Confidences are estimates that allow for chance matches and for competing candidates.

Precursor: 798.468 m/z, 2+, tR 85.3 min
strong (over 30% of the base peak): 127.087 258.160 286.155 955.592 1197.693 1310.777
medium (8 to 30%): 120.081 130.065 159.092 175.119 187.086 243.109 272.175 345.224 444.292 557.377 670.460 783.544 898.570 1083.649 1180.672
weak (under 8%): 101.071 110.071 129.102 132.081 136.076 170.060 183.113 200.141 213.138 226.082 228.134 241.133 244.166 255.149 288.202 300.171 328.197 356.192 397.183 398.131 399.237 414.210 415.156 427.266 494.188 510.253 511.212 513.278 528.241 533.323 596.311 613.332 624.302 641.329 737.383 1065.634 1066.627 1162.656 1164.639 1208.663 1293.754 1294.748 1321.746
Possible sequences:
1. VWINQGDIILVGLR 0.99
Modifications: none | Chemical formula: C74H122N20O19 | Source protein: Eukaryotic translation initiation factor 4C (eIF1A, Q9VEA1) | Protein positions: 69-82 | Measured neutral mass: 1594.921 Da | Order taken from the database: V1-W2
Labelled peaks:
* 175.119 = y1
* 288.202 = y2
* 345.224 = y3
* 444.292 = y4
* 557.377 = y5
* 670.460 = y6
* 783.544 = y7
* 898.570 = y8
* 955.592 = y9
* 1083.649 = y10
* 1197.693 = y11
* 1310.777 = y12
* 286.155 = b2
* 399.237 = b3
* 513.278 = b4
* 328.197 = y3-17
* 427.266 = y4-17
* 1065.634 = y10-18
* 1066.627 = y10-17
* 533.323 = y10-18^2+
* 1180.672 = y11-17
* 1293.754 = y12-17
* 258.160 = a2
* 200.141 = IN-28 internal
* 228.134 = IN internal
* 243.109 = NQ internal
* 272.175 = WI-28 internal
* 300.171 = WI internal
* 356.192 = INQ internal
* 414.210 = WIN internal
* 415.156 = NQGD internal
* 101.071 = imm(Q)
* 159.092 = imm(W)
* 1294.748 = y12-17 isotope

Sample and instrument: The sample was prepared from Drosophila melanogaster. The peptides result from digestion with trypsin. Spectra were recorded on Q Exactive using HCD fragmentation.